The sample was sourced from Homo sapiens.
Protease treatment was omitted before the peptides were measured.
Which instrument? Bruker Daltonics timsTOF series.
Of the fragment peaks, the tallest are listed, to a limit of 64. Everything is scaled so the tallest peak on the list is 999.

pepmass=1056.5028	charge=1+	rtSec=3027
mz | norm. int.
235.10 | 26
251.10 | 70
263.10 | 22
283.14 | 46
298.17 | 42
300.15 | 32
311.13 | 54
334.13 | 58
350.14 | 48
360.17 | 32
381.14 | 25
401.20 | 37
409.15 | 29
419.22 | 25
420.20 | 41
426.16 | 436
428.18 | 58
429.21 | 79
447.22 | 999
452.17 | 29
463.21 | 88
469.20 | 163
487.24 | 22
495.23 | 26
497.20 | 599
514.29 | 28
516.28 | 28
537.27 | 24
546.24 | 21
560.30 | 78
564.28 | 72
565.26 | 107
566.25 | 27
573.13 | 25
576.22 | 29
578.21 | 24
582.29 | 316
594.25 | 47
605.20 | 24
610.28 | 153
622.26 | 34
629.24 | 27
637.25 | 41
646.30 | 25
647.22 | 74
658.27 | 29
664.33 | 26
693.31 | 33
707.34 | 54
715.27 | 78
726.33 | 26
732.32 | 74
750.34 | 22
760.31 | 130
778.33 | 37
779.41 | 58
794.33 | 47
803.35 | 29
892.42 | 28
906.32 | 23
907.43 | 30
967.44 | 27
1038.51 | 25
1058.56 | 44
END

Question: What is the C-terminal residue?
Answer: M = methionine.

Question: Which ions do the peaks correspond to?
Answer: 447.22 y4, 497.20 b4, 426.16 b3, 582.29 a5, 469.20 a4, 610.28 b5, 429.21 y4-H2O, 560.30 y5, 251.10 y2, 334.13 int. FDA, 707.34 b6, 311.13 b2, 283.14 a2, 298.17 int. PVT, 300.15 int. DAI, 907.43 b8, 235.10 int. FD-CO, 1038.51 p-H2O, 263.10 int. FD

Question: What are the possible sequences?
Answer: YFDAIPVTM
Probability: 0.99

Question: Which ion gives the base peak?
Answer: Peak at m/z 447.22, assigned y4: the last 4 residues (PVTM), charge 1+.

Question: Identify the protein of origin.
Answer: Lysophosphatidylcholine acyltransferase 1 (LPCAT1, Q8NF37), residues 138 to 146.

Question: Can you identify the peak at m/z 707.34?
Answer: For m/z 707.34, the assignment is b6: the first 6 residues (YFDAIP), charge 1+.